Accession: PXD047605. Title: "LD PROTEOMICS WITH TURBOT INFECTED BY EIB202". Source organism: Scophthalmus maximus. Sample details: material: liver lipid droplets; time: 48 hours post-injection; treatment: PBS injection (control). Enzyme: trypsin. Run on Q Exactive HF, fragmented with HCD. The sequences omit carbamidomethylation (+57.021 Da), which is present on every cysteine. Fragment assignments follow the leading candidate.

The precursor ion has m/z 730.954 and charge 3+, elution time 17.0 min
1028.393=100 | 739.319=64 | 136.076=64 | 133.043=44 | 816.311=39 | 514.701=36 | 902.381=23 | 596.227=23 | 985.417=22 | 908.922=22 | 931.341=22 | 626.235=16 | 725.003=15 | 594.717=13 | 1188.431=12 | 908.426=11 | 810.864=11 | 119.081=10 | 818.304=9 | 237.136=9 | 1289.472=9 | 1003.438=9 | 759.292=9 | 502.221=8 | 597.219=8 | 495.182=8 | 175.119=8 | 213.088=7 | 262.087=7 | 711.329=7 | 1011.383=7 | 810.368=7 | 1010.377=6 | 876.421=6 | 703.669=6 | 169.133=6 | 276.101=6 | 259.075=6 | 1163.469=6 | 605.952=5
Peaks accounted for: 1028.393 -> y8 | 739.319 -> b6 | 136.076 -> imm. Y | 133.043 -> imm. C(cam) | 816.311 -> y6 | 514.701 -> y8++ | 902.381 -> b7 | 596.227 -> y4 | 985.417 -> b8-H2O | 931.341 -> y7 | 626.235 -> b5 | 594.717 -> y9++ | 1188.431 -> y9 | 237.136 -> b2 | 1289.472 -> y10 | 1003.438 -> b8 | 759.292 -> y5 | 502.221 -> b8++ | 495.182 -> y3 | 175.119 -> y1 | 213.088 -> internal-PD | 262.087 -> internal-TC | 711.329 -> a6 | 1011.383 -> y8-H2O 13C | 1010.377 -> y8-H2O | 1163.469 -> b9
Hits:
* VHCDNLYTCPDGYTCCR	99%
Mods: only the fixed ones; Formula: C88H131N27O31S4; Theoretical neutral mass: 2189.8387 Da; Explained intensity: 82%; Precursor neutral mass: 2189.840 Da; Order not shown by the fragments: V1-H2, C3-N5